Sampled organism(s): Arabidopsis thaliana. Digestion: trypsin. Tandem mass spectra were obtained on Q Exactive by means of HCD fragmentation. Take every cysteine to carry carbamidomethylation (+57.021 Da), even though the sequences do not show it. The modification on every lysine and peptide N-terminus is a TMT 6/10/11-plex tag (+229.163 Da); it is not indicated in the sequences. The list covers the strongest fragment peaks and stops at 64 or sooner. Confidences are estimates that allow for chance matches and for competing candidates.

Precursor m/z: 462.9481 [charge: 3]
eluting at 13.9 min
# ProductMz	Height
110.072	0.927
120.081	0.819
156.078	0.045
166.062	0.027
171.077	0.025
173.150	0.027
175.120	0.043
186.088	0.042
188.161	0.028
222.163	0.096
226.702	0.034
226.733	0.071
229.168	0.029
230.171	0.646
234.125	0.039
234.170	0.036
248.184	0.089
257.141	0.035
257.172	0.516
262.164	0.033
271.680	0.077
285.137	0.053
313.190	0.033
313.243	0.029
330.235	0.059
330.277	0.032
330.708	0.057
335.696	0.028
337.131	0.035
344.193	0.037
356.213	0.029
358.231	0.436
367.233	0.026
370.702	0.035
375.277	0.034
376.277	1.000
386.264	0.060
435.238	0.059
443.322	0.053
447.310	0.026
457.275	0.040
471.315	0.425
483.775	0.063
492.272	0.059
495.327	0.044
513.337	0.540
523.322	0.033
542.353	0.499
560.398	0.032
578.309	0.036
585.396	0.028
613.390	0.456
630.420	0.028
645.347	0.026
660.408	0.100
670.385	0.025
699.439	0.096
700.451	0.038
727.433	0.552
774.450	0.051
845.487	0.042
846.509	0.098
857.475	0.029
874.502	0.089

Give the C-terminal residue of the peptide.
K, that is, lysine.

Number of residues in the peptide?
It has 8 residues.

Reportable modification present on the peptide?
No, there is none to report.

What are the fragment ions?
  376.277 y1 +K
  513.337 y2 +H
  257.172 y2(2+)
  660.408 y3 +F
  330.708 y3(2+)
  774.450 y4 +N
  845.487 y5 +A
  358.231 b1 +Q
  471.315 b2 +I
  542.353 b3 +A
  613.390 b4 +A
  727.433 b5 +N
  874.502 b6 +F
  495.327 y2-H2O
  857.475 b6-NH3
  330.235 a1
  443.322 a2
  585.396 a4
  699.439 a5
  846.509 a6
  457.275 precursor-NH3(3+)
  186.088 AN internal
  257.141 FH-CO internal
  285.137 FH internal
  110.072 immonium H
  120.081 immonium F
  230.171 tag ion
  700.451 a5+i

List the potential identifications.
#1 QIAANFHK (confidence 0.90)

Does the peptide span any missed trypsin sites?
No missed cleavages.

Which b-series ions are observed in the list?
b1, b2, b3, b4, b5 and b6.

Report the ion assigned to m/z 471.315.
m/z 471.315 is identified as b2, representing the first 2 residues (QI), charge 1+.